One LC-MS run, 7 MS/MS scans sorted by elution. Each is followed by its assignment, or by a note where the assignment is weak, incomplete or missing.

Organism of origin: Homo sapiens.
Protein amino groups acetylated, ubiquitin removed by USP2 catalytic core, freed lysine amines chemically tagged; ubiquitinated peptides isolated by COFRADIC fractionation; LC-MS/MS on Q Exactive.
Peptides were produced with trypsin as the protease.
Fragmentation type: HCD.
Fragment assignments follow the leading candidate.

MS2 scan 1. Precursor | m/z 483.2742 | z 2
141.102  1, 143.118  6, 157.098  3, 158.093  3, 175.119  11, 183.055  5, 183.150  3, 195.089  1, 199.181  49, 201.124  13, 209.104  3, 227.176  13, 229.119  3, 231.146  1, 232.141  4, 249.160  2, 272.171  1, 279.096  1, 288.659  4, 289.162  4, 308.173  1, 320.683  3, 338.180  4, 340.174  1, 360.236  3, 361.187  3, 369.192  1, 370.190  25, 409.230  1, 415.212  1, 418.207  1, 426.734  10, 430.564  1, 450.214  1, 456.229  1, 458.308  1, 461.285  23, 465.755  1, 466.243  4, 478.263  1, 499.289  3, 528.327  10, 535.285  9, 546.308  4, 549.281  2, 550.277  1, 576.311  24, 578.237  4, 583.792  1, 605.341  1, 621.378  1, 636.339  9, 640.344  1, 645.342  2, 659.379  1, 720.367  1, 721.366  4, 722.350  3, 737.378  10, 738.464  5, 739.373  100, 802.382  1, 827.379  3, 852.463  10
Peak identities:
  175.119 y1 +R
  232.141 y2 +G
  360.236 y3 +K
  461.285 y4 +T
  231.146 y4++
  576.311 y5 +D
  288.659 y5++
  739.373 y6 +Y
  370.190 y6++
  852.463 y7 +I
  426.734 y7++
  227.176 b2 +LI
  158.093 y1-NH3
  721.366 y6-H2O
  722.350 y6-NH3
  361.187 y6-H2O++
  199.181 a2
  279.096 int. YD
Likeliest peptide: LIYDTKGR
ID confidence: 99%
Theoretical neutral mass: 964.5342 Da
Error: -0.3 ppm
Explained intensity: 67%
Cleavages seen: 7 of 7
Protein match: Small ribosomal subunit protein eS4, X isoform (RPS4X, P62701)
Residues: 101-108
Taxon: Homo sapiens
Residues whose order the peaks leave open: none

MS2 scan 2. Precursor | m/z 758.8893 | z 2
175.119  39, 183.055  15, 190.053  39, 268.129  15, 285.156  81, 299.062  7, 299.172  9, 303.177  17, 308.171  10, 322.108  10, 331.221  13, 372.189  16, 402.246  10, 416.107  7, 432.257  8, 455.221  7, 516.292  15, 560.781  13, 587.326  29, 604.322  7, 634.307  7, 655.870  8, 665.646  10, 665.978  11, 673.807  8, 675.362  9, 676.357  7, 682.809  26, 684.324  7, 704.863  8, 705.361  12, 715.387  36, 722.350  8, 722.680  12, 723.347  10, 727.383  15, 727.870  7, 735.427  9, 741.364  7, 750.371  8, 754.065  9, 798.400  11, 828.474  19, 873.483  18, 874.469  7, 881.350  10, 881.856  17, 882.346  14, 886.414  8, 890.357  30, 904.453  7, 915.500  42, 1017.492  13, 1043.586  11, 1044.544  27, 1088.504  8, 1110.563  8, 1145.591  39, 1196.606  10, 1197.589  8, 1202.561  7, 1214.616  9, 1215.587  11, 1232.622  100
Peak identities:
  175.119 y1 +R
  303.177 y2 +Q
  402.246 y3 +V
  516.292 y4 +N
  587.326 y5 +A
  715.387 y6 +Q
  828.474 y7 +L
  915.500 y8 +S
  1044.544 y9 +E
  1145.591 y10 +T
  1232.622 y11 +S
  285.156 b2 +(ac)-NK
  372.189 b3 +S
  1215.587 y11-NH3
  268.129 b2-NH3
  455.221 b4-H2O
  750.371 p-NH3++
Likeliest peptide: (ac)-NKSTESLQANVQR
ID confidence: 99%
Theoretical neutral mass: 1515.7641 Da
Error: -0.1 ppm
Explained intensity: 49%
Cleavages seen: 11 of 12
Protein match: Large ribosomal subunit protein eL13 (RPL13, P26373)
Residues: 104-116
Taxon: Homo sapiens
Residues whose order the peaks leave open: N1-K2

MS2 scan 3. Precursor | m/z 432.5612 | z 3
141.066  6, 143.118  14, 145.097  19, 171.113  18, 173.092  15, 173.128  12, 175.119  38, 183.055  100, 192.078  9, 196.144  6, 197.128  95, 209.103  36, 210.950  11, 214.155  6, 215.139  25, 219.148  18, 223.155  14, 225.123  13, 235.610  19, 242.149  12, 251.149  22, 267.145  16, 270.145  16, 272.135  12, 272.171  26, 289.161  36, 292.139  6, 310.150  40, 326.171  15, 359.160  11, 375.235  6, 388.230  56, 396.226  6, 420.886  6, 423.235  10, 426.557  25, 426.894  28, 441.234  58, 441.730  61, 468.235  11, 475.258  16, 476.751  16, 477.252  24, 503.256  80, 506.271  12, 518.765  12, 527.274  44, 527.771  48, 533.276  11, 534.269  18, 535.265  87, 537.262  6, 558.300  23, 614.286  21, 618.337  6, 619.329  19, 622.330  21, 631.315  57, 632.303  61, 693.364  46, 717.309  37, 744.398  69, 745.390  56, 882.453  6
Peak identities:
  175.119 y1 +R
  289.161 y2 +N
  388.230 y3 +V
  503.256 y4 +D
  631.315 y5 +Q
  744.398 y6 +L
  441.234 y7++ +H
  476.751 y8++ +A
  527.274 y9++ +T
  272.135 y2-NH3
  614.286 y5-NH3
  468.235 y8-NH3++
  518.765 y9-NH3++
  225.123 b2-H2O
  326.171 b3-H2O
  534.269 b5-H2O
  215.139 a2
  426.557 p-H2O+++
  292.139 int. TAH-H2O
  310.150 int. TAH
  423.235 int. LTAH
  426.894 p-H2O+++ isotope
  527.771 y9++ isotope
Likeliest peptide: Q(deam)LTAHLQDVNR
ID confidence: 90%
Theoretical neutral mass: 1294.6630 Da
Error: -0.9 ppm
Explained intensity: 42%
Cleavages seen: 9 of 10
Protein match: Dynactin subunit 1 (DCTN1, Q14203)
Residues: 522-532
Taxon: Homo sapiens
Residues whose order the peaks leave open: Q1-L2

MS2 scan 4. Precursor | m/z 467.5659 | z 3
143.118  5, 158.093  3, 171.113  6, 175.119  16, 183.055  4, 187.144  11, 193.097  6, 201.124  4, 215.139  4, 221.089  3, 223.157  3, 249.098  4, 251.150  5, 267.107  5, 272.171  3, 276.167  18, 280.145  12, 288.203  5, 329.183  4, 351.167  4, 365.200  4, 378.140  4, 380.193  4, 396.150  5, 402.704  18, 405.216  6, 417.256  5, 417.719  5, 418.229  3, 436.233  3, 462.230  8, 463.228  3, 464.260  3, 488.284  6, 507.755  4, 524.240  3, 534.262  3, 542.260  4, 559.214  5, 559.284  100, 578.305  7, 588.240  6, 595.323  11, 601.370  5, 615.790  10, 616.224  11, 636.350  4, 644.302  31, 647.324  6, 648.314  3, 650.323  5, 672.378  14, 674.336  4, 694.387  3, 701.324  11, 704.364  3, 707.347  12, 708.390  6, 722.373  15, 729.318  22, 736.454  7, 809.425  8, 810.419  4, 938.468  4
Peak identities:
  175.119 y1 +R
  276.167 y2 +T
  462.230 y4 +GQ(deam)
  559.284 y5 +P
  280.145 y5++
  809.425 y7 +HI
  938.468 y8 +E
  534.262 y9++ +E
  615.790 y10++ +Y
  644.302 y11++ +G
  171.113 b2 +LG
  729.318 b6
  158.093 y1-NH3
  542.260 y5-NH3
  143.118 a2
  701.324 a6
  223.157 int. HI-CO
  249.098 int. EH-H2O
  251.150 int. HI
  267.107 int. EH
  378.140 int. EEH-H2O
  380.193 int. EHI
  396.150 int. EEH
  559.214 int. YEEH
Likeliest peptide: LGYEEHIPGQ(deam)TR
ID confidence: 99%
Theoretical neutral mass: 1399.6732 Da
Error: +1.9 ppm
Explained intensity: 55%
Cleavages seen: 10 of 11
Protein match: Clustered mitochondria protein homolog (CLUH, O75153)
Residues: 344-355
Taxon: Homo sapiens
Residues whose order the peaks leave open: G9-Q10

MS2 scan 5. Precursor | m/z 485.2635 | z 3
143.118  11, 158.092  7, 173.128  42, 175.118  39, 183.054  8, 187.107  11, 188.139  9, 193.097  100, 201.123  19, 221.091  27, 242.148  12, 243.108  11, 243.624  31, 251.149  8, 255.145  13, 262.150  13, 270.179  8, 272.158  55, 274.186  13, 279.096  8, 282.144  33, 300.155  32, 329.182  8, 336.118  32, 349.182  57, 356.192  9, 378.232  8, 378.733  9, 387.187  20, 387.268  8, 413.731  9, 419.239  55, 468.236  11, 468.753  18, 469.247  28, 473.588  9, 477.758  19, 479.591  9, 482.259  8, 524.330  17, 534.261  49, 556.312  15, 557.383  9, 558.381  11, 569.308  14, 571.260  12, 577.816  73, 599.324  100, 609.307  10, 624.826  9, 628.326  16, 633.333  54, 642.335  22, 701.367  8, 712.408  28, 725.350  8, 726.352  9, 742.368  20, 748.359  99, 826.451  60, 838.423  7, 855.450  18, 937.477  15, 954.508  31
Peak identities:
  175.118 y1 +R
  262.150 y2 +S
  349.182 y3 +S
  243.624 y4++ +H
  599.324 y5 +L
  712.408 y6 +L
  826.451 y7 +N
  413.731 y7++
  954.508 y8 +Q
  477.758 y8++
  577.816 y10++ +SL
  642.335 y11++ +E
  300.155 b2 +(ac)-KE
  387.187 b3 +S
  628.326 b5 +LQ
  742.368 b6 +N
  855.450 b7 +L
  158.092 y1-NH3
  937.477 y8-NH3
  468.753 y8-H2O++
  469.247 y8-NH3++
  569.308 y10-NH3++
  633.333 y11-H2O++
  282.144 b2-H2O
  482.259 b4-H2O
  725.350 b6-NH3
  838.423 b7-NH3
  143.118 a1
  272.158 a2
  479.591 p-NH3+++
  173.128 int. SL-CO
  201.123 int. SL
  242.148 int. LQ
  243.108 int. QN
  251.149 int. LH
  329.182 int. SLQ
  356.192 int. LQN
Likeliest peptide: (ac)-KESLQNLLHSSR
ID confidence: 99%
Theoretical neutral mass: 1452.7685 Da
Error: +0.1 ppm
Explained intensity: 62%
Cleavages seen: 11 of 11
Protein match: Protein FAM91A1 (FAM91A1, Q658Y4)
Residues: 752-763
Taxon: Homo sapiens
Residues whose order the peaks leave open: none

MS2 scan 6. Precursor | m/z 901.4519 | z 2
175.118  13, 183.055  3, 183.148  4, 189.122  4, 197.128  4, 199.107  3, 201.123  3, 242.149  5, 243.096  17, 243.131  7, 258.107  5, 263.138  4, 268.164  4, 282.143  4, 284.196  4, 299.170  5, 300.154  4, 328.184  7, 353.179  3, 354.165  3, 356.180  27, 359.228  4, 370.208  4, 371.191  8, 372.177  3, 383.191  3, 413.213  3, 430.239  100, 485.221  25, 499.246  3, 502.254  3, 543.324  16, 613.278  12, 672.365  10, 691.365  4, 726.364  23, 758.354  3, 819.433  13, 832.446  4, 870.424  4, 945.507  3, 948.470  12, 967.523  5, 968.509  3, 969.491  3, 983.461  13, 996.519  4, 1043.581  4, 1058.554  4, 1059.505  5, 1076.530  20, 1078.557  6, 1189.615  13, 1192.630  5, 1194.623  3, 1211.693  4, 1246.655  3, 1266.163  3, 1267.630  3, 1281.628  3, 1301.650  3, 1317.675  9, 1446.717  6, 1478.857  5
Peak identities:
  175.118 y1 +R
  430.239 y4 +PTG
  543.324 y5 +I
  672.365 y6 +E
  819.433 y7 +F
  948.470 y8 +E
  1076.530 y9 +Q
  1189.615 y10 +L
  1317.675 y11 +Q
  413.213 y4-NH3
  1059.505 y9-NH3
  199.107 int. PT
  242.149 int. LQ
  243.131 int. EL
  258.107 int. QE
  353.179 int. ELQ-H2O
  370.208 int. LQQ
  371.191 int. ELQ
  499.246 int. ELQQ
Likeliest peptide: (carb)-AELQQLQEFEIPTGR
ID confidence: 90%
Theoretical neutral mass: 1800.9006 Da
Error: -6.3 ppm
Explained intensity: 48%
Cleavages seen: 9 of 14
Protein match: ABI gene family member 3 (ABI3, Q9P2A4)
Residues: 2-16
Taxon: Homo sapiens
Residues whose order the peaks leave open: A1-Q4, P12-G14

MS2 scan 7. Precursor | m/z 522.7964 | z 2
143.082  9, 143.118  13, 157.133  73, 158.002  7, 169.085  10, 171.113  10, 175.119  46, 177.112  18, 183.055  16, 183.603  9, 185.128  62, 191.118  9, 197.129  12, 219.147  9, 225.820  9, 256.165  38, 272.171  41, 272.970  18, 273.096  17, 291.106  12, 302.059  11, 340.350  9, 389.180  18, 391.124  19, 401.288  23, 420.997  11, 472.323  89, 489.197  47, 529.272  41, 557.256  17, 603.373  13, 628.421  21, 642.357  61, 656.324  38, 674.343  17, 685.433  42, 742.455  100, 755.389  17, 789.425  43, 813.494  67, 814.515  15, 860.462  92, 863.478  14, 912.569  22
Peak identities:
  175.119 y1 +R
  272.171 y2 +P
  529.272 y4 +QQ(deam)
  642.357 y5 +L
  789.425 y6 +F
  860.462 y7 +A
  185.128 b2 +AI
  256.165 b3 +A
  157.133 a2
Likeliest peptide: AIAFLQQ(deam)PR
ID confidence: 55%
Next best: AIAFLQ(deam)QPR (45%)
Positional isomers that this scan does not fully resolve.
Protein match: Trifunctional purine biosynthetic protein adenosine-3 (GART, P22102)
Residues: 425-433
Taxon: Homo sapiens